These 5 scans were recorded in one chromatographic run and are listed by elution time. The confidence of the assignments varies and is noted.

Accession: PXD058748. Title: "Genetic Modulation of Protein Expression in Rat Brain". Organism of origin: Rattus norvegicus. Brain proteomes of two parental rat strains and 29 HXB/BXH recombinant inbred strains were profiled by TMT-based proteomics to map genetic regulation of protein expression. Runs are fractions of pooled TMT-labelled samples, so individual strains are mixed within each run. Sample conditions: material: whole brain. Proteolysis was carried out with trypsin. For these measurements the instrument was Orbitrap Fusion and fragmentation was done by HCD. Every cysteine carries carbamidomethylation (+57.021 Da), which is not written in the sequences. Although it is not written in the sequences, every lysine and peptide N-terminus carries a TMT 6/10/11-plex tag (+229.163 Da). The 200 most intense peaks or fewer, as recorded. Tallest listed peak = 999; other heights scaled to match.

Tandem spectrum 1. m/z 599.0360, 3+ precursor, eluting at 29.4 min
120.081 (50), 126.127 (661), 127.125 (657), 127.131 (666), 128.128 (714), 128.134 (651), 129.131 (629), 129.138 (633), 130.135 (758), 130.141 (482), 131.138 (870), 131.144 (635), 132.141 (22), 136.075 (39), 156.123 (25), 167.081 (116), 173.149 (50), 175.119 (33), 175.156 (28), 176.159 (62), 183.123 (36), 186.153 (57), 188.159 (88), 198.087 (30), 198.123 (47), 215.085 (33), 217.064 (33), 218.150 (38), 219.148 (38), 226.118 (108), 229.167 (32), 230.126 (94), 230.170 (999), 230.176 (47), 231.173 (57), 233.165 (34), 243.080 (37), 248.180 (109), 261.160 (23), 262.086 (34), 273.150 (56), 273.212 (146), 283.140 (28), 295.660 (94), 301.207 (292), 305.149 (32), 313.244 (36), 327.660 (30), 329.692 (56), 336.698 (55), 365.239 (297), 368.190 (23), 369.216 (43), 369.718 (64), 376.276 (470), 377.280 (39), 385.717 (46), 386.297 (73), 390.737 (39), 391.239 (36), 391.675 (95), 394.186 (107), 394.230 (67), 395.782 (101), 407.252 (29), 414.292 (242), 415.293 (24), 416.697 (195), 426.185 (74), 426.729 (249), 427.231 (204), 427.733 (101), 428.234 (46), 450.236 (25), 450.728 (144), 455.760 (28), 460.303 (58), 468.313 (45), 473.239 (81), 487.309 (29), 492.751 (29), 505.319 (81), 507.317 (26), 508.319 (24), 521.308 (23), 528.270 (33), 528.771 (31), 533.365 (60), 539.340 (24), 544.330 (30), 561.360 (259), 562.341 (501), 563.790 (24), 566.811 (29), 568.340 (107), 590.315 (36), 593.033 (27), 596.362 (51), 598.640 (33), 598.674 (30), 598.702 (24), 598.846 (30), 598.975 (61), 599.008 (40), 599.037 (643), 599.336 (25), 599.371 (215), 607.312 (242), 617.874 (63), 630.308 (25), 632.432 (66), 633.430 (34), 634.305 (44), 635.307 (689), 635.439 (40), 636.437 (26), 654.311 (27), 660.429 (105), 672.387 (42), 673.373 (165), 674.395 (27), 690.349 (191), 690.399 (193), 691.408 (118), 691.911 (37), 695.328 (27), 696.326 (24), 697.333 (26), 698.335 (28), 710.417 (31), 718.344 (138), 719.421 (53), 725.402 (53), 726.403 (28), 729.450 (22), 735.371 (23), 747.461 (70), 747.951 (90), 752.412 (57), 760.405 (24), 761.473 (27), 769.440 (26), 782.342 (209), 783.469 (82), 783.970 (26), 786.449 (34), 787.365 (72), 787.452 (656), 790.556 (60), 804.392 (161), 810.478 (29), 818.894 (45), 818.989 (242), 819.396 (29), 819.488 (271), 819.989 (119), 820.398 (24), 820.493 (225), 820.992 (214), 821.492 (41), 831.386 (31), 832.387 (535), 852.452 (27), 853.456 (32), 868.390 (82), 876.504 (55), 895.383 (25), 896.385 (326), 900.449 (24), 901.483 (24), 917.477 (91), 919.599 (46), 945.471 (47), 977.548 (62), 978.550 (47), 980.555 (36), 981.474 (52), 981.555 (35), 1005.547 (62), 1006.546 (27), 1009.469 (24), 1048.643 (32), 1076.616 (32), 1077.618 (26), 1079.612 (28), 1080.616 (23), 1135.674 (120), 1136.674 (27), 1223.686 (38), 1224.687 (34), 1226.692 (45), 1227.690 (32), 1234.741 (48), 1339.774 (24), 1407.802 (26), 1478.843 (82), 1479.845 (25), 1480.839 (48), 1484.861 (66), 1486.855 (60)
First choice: ALFVSEEGKK, probability 99%
Peak labels: 120.081 = imm(F), 126.127 = reporter, 127.125 = reporter, 127.131 = reporter, 128.128 = reporter, 128.134 = reporter, 129.131 = reporter, 129.138 = reporter, 130.135 = reporter, 130.141 = reporter, 131.138 = reporter, 131.144 = reporter, 132.141 = reporter iso1, 230.170 = intact tag, 231.173 = intact tag iso1, 273.212 = a1, 301.207 = b1, 376.276 = y1, 377.280 = y1 iso1, 386.297 = a2, 395.782 = y3^2+, 414.292 = b2, 415.293 = b2 iso1, 460.303 = y4^2+, 533.365 = a3, 544.330 = int EGK, 561.360 = b3, 568.340 = y6^2+, 593.033 = parent-H2O^3+, 599.037 = parent^3+, 599.371 = parent^3+ iso1, 617.874 = y7^2+, 632.432 = a4, 633.430 = a4 iso1, 660.429 = b4, 673.373 = int EEGK, 710.417 = b9^2+, 729.450 = b5-H2O, 747.461 = b5, 747.951 = y9^2+, 790.556 = y3, 876.504 = b6, 919.599 = y4, 977.548 = a7, 978.550 = a7 iso1, 1005.547 = b7, 1006.546 = b7 iso1, 1048.643 = y5, 1135.674 = y6, 1136.674 = y6 iso1, 1234.741 = y7

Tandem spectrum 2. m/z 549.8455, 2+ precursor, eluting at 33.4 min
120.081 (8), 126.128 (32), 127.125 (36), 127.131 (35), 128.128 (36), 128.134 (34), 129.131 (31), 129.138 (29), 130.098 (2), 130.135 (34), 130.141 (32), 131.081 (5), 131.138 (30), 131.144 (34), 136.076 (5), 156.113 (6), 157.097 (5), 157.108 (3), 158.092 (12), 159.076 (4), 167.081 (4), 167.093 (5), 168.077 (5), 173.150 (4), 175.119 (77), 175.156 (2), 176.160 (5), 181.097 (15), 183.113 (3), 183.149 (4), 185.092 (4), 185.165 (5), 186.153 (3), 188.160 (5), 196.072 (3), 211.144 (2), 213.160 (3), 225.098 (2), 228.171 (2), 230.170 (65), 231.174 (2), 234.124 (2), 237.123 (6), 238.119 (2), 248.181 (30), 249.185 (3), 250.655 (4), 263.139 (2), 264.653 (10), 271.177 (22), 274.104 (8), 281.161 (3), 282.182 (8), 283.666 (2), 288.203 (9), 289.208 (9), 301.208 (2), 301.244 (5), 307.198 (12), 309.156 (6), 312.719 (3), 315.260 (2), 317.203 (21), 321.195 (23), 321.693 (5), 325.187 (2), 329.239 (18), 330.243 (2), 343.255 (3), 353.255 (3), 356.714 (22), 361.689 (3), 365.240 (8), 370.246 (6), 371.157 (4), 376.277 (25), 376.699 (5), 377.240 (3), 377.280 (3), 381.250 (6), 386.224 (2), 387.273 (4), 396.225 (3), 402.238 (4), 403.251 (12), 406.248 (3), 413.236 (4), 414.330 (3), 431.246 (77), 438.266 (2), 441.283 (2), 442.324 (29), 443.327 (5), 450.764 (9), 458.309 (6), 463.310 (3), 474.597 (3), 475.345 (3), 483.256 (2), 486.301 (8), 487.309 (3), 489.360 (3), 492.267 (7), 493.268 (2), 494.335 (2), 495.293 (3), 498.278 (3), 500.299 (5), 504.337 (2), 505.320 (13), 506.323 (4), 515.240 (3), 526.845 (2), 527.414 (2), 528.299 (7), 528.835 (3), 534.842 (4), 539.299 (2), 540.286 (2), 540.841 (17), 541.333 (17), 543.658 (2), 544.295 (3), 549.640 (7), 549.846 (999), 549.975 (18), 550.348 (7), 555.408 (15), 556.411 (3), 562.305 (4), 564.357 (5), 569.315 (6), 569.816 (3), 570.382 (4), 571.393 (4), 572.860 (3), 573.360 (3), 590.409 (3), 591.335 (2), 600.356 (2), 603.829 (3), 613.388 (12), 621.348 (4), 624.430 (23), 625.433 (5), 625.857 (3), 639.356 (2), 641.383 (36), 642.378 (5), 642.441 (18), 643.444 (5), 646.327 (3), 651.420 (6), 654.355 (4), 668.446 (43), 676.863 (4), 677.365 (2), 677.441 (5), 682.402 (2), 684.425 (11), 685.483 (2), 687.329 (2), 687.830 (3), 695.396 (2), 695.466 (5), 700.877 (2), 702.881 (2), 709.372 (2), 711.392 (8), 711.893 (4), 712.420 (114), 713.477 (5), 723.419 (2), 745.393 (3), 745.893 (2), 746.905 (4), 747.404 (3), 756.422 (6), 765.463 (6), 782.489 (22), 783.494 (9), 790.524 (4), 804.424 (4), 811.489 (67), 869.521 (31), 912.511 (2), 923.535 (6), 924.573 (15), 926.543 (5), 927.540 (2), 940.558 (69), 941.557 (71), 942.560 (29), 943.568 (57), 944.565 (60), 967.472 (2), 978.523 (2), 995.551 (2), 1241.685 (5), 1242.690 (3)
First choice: SNPLAVLR, probability 99%
Peak labels: 126.128 = reporter, 127.125 = reporter, 127.131 = reporter, 128.128 = reporter, 128.134 = reporter, 129.131 = reporter, 129.138 = reporter, 130.135 = reporter, 130.141 = reporter, 131.138 = reporter, 131.144 = reporter, 157.108 = y1-H2O, 158.092 = y1-NH3, 175.119 = y1, 183.149 = int PL-CO, 185.165 = int VL-CO, 211.144 = int PL, 213.160 = int VL, 230.170 = intact tag, 231.174 = intact tag iso1, 271.177 = y2-NH3, 282.182 = int PLA, 288.203 = y2, 289.208 = a1, 317.203 = b1, 325.187 = int NPL, 370.246 = y3-NH3, 381.250 = int PLAV, 387.273 = y3, 396.225 = int NPLA, 403.251 = a2, 413.236 = b2-H2O, 431.246 = b2, 441.283 = y4-NH3, 458.309 = y4, 494.335 = int PLAVL, 500.299 = a3, 528.299 = b3, 540.841 = parent-H2O^2+, 541.333 = parent-NH3^2+, 549.846 = parent^2+, 550.348 = parent^2+ iso1, 571.393 = y5, 613.388 = a4, 641.383 = b4, 651.420 = y6-NH3, 668.446 = y6, 684.425 = a5, 695.396 = b5-NH3, 712.420 = b5, 765.463 = y7-NH3, 782.489 = y7, 783.494 = a6, 811.489 = b6, 924.573 = b7

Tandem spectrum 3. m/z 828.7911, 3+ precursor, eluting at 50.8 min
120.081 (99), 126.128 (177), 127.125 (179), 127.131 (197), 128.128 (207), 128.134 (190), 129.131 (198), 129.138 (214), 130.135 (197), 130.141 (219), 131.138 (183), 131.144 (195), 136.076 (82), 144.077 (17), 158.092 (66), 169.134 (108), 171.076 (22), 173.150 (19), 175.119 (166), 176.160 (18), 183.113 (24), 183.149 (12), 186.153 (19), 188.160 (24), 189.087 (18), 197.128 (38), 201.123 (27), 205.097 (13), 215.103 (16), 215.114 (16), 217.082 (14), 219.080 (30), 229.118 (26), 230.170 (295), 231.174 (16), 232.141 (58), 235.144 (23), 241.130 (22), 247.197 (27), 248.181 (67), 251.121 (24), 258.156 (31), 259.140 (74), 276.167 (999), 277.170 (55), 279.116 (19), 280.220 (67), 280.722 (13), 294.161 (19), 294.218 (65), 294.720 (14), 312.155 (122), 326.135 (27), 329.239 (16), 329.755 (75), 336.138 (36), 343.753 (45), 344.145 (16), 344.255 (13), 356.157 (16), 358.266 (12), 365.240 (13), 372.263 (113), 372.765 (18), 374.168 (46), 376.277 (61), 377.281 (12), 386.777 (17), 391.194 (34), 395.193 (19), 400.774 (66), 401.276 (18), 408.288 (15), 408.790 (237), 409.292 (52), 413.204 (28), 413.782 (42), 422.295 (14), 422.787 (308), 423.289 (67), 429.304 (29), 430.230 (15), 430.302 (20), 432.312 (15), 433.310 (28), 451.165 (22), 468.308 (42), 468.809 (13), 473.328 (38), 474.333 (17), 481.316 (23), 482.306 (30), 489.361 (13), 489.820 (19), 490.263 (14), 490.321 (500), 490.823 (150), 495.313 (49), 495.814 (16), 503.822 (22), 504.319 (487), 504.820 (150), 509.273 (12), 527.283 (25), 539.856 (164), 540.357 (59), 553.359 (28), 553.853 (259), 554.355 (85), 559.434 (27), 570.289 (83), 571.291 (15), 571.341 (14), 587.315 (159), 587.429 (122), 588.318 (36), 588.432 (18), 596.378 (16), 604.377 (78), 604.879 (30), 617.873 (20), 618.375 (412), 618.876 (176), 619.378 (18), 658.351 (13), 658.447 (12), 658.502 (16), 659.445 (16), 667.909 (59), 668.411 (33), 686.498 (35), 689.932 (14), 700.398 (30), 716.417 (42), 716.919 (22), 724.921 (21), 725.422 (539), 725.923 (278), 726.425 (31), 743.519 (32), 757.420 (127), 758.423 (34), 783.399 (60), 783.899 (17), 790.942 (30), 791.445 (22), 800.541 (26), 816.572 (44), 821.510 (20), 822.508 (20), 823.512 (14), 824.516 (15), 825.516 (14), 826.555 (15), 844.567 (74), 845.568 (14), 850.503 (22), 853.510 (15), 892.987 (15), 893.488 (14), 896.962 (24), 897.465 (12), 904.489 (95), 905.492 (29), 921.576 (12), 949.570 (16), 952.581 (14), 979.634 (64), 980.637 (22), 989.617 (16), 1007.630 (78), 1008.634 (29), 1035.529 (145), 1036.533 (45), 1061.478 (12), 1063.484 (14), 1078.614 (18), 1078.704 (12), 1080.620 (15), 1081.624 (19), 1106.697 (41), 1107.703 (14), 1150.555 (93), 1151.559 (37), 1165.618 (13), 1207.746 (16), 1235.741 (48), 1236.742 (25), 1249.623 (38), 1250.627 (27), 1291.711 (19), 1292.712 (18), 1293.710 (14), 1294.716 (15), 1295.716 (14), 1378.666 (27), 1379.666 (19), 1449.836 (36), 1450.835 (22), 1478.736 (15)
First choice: KVGTYVEVDMFGLPVDTR, probability 99%
Peak labels: 120.081 = imm(F), 126.128 = reporter, 127.125 = reporter, 127.131 = reporter, 128.128 = reporter, 128.134 = reporter, 129.131 = reporter, 129.138 = reporter, 130.135 = reporter, 130.141 = reporter, 131.138 = reporter, 131.144 = reporter, 136.076 = imm(Y), 158.092 = y1-NH3, 169.134 = int PV-CO, 175.119 = y1, 189.087 = int DT-CO, 197.128 = int PV, 201.123 = int VE-CO, 205.097 = int FG, 215.103 = int VD, 217.082 = int DT, 229.118 = int VE, 230.170 = intact tag, 231.174 = intact tag iso1, 251.121 = int MF-CO, 258.156 = y2-H2O, 259.140 = y2-NH3, 276.167 = y2, 277.170 = y2 iso1, 279.116 = int MF, 294.161 = y5^2+, 294.218 = b1^2+, 294.720 = b1^2+ iso1, 312.155 = int PVD, 326.135 = int EVD-H2O, 336.138 = int MFG, 343.753 = b2^2+, 344.145 = int EVD, 344.255 = b2^2+ iso1, 372.263 = b3^2+, 372.765 = b3^2+ iso1, 374.168 = y3-NH3, 391.194 = y3, 413.204 = int PVDT, 413.782 = b4-H2O^2+, 422.787 = b4^2+, 423.289 = b4^2+ iso1, 451.165 = int DMFG, 490.263 = y4, 495.313 = b5-H2O^2+, 495.814 = b5-H2O^2+ iso1, 504.319 = b5^2+, 504.820 = b5^2+ iso1, 553.853 = b6^2+, 554.355 = b6^2+ iso1, 559.434 = a1, 570.289 = y5-NH3, 571.291 = y5-NH3 iso1, 587.315 = y5, 587.429 = b1, 588.318 = y5 iso1, 588.432 = b1 iso1, 618.375 = b7^2+, 618.876 = b7^2+ iso1, 619.378 = b7^2+ iso2, 658.502 = a2, 667.909 = b8^2+, 668.411 = b8^2+ iso1, 686.498 = b2, 700.398 = y6, 716.417 = b9-H2O^2+, 716.919 = b9-H2O^2+ iso1, 725.422 = b9^2+, 725.923 = b9^2+ iso1, 726.425 = b9^2+ iso2, 743.519 = b3, 757.420 = y7, 758.423 = y7 iso1, 790.942 = b10^2+, 791.445 = b10^2+ iso1, 816.572 = a4, 826.555 = b4-H2O, 844.567 = b4, 845.568 = b4 iso1, 892.987 = b12^2+, 893.488 = b12^2+ iso1, 904.489 = y8, 905.492 = y8 iso1, 979.634 = a5, 980.637 = a5 iso1, 989.617 = b5-H2O, 1007.630 = b5, 1008.634 = b5 iso1, 1035.529 = y9, 1036.533 = y9 iso1, 1078.704 = a6, 1106.697 = b6, 1107.703 = b6 iso1, 1150.555 = y10, 1151.559 = y10 iso1, 1207.746 = a7, 1235.741 = b7, 1236.742 = b7 iso1, 1249.623 = y11, 1250.627 = y11 iso1, 1378.666 = y12, 1379.666 = y12 iso1, 1449.836 = b9, 1450.835 = b9 iso1

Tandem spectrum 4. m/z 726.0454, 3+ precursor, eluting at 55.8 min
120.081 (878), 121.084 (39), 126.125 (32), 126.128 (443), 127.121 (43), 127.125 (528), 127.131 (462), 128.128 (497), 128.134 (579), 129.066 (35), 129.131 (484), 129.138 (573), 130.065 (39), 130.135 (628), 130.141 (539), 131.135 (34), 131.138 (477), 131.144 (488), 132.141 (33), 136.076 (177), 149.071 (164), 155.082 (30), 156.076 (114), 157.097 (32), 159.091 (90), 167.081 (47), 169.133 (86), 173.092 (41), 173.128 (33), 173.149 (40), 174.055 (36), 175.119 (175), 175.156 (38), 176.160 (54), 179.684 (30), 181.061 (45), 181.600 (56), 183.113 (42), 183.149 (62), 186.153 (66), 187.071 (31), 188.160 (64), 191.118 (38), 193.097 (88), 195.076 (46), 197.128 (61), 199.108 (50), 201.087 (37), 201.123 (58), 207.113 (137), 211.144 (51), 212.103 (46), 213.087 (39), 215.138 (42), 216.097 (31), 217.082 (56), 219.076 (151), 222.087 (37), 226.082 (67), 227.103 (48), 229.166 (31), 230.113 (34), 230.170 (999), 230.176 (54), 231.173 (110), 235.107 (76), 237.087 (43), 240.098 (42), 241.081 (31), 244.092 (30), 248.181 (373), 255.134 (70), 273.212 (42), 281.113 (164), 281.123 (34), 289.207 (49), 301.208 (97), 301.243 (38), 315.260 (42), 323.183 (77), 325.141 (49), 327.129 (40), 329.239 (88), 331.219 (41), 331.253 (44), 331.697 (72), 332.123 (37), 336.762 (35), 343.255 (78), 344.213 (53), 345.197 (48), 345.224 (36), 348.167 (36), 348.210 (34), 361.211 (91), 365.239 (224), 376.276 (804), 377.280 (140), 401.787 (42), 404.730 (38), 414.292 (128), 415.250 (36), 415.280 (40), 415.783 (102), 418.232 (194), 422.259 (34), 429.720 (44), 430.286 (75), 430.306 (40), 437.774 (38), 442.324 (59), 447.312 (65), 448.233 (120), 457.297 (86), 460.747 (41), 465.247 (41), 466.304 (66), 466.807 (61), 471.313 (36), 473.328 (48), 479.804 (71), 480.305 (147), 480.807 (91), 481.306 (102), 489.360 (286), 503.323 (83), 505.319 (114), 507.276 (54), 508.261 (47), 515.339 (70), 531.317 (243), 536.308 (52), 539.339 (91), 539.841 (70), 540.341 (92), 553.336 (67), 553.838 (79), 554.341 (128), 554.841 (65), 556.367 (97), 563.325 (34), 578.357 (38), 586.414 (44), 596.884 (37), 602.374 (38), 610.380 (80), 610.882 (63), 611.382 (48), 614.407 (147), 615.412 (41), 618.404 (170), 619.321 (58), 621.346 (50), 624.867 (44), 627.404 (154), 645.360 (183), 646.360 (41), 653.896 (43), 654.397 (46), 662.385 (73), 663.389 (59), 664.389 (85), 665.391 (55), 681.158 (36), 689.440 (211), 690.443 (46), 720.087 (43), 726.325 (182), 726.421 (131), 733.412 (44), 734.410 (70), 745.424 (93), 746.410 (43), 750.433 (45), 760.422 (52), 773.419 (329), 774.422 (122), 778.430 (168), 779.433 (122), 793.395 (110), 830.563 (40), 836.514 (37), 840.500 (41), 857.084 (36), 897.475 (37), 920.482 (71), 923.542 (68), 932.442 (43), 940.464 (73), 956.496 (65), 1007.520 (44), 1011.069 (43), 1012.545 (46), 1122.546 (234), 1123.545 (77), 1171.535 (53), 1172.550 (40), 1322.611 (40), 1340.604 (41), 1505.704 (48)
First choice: MGLNQFSDMSFAEIK, probability 99%
Peak labels: 120.081 = imm(F), 121.084 = imm(F) iso1, 126.125 = reporter, 126.128 = reporter, 127.121 = reporter, 127.125 = reporter, 127.131 = reporter, 128.128 = reporter, 128.134 = reporter, 129.131 = reporter, 129.138 = reporter, 130.135 = reporter, 130.141 = reporter, 131.135 = reporter, 131.138 = reporter, 131.144 = reporter, 132.141 = reporter iso1, 230.170 = intact tag, 231.173 = intact tag iso1, 345.224 = y4^2+, 361.211 = b1, 376.276 = y1, 377.280 = y1 iso1, 418.232 = b2, 489.360 = y2, 503.323 = a3, 531.317 = b3, 618.404 = y3, 645.360 = b4, 646.360 = b4 iso1, 689.440 = y4, 690.443 = y4 iso1, 745.424 = a5, 773.419 = b5, 774.422 = b5 iso1, 836.514 = y5, 920.482 = b6, 923.542 = y6, 1007.520 = b7, 1122.546 = b8, 1123.545 = b8 iso1, 1322.611 = b10-H2O

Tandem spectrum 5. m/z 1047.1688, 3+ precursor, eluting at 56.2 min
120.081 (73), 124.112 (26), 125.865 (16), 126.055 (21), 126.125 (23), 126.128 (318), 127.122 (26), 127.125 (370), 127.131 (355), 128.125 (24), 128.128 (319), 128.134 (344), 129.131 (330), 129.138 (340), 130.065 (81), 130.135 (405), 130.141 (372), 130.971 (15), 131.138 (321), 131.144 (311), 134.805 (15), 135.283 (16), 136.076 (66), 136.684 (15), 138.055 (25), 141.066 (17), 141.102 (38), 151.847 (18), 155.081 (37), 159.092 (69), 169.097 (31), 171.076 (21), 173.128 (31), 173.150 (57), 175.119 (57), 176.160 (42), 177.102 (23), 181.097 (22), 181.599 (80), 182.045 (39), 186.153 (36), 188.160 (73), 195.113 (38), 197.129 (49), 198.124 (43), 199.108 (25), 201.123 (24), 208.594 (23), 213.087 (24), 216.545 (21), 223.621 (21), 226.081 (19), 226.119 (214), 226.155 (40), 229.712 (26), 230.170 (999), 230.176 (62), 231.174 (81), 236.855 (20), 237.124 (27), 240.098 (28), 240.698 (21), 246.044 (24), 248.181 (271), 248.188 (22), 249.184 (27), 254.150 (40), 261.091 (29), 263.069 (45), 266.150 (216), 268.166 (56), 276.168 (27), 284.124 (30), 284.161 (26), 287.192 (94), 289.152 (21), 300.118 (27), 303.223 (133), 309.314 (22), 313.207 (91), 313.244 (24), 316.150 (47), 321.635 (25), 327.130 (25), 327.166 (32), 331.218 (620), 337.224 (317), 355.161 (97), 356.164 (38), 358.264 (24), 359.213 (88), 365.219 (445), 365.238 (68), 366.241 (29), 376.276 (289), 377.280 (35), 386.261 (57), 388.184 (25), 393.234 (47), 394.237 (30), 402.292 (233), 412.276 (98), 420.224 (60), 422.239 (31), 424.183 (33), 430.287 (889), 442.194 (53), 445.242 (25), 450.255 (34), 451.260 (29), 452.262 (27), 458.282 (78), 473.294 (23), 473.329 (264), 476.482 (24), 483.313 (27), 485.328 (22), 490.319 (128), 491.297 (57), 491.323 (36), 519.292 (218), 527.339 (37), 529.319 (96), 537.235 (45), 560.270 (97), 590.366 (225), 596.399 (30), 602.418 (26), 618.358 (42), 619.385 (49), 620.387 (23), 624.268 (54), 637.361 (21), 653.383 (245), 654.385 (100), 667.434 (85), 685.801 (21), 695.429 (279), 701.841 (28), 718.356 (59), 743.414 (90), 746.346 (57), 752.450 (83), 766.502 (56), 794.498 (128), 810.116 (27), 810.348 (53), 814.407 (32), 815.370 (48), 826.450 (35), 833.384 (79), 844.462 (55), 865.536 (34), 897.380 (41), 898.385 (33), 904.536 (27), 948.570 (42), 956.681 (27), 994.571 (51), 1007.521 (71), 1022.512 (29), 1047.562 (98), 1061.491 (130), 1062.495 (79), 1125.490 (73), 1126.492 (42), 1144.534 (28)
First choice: M[Oxidation]CSWSLDMLSTPQESM[Oxidation]ELVYNK, probability 55% / M[Oxidation]CSWSLDM[Oxidation]LSTPQESMELVYNK, probability 35%
Peak labels (first sequence): 126.125 = reporter, 126.128 = reporter, 127.122 = reporter, 127.125 = reporter, 127.131 = reporter, 128.125 = reporter, 128.128 = reporter, 128.134 = reporter, 129.131 = reporter, 129.138 = reporter, 130.135 = reporter, 130.141 = reporter, 131.138 = reporter, 131.144 = reporter, 136.076 = imm(Y), 159.092 = imm(W), 230.170 = intact tag, 231.174 = intact tag iso1, 358.264 = y1-H2O, 376.276 = y1, 377.280 = y1 iso1, 473.294 = y2-NH3, 490.319 = y2, 491.323 = y2 iso1, 537.235 = b2, 560.270 = b3-CH4SO, 624.268 = b3, 653.383 = y3, 654.385 = y3 iso1, 746.346 = b4-CH4SO, 752.450 = y4, 810.348 = b4, 833.384 = b5-CH4SO, 865.536 = y5, 897.380 = b5, 898.385 = b5 iso1, 994.571 = y6, 1061.491 = b7-CH4SO, 1062.495 = b7-CH4SO iso1, 1125.490 = b7, 1126.492 = b7 iso1